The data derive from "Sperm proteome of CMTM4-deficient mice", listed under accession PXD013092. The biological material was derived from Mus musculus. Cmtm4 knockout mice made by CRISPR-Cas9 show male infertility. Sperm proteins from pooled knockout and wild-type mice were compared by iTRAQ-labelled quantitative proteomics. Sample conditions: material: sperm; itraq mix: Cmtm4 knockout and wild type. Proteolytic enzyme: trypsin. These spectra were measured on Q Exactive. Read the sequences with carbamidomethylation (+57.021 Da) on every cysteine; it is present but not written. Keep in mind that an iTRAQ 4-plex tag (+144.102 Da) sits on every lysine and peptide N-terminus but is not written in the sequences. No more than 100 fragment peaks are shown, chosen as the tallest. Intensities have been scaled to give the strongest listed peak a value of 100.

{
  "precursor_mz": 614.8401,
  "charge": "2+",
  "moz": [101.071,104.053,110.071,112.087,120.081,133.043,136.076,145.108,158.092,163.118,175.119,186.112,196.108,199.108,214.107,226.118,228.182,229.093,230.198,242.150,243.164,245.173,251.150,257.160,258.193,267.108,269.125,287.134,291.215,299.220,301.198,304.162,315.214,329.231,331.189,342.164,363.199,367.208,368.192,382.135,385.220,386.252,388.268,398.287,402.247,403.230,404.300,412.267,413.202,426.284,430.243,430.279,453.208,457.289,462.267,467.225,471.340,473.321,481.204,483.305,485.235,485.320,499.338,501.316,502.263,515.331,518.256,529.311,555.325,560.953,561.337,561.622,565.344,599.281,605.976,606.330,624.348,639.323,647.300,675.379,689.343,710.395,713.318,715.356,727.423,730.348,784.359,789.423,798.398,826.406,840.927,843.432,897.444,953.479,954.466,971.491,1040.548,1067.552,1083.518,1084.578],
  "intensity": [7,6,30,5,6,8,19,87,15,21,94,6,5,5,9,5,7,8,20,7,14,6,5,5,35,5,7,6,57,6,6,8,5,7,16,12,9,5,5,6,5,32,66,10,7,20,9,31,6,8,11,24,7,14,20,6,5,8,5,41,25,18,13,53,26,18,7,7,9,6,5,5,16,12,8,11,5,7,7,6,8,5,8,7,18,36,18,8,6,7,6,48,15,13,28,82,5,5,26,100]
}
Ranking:
1. IQLNNPTER | confident, 99%
Organism: Mus musculus
Assigned peaks:
| m/z | ion |
|---|---|
| 175.119 | y1 |
| 304.162 | y2 |
| 502.263 | y4 |
| 730.348 | y6 |
| 843.432 | y7 |
| 971.491 | y8 |
| 258.193 | b1 |
| 386.252 | b2 |
| 499.338 | b3 |
| 727.423 | b5 |
| 158.092 | y1-NH3 |
| 287.134 | y2-NH3 |
| 485.235 | y4-NH3 |
| 599.281 | y5-NH3 |
| 713.318 | y6-NH3 |
| 826.406 | y7-NH3 |
| 953.479 | y8-H2O |
| 954.466 | y8-NH3 |
| 710.395 | b5-NH3 |
| 230.198 | a1 |
| 471.340 | a3 |
| 606.330 | precursor-NH3^2 |
| 101.071 | immonium Q |
| 112.087 | immonium R-NH3 |
| 145.108 | tag ion |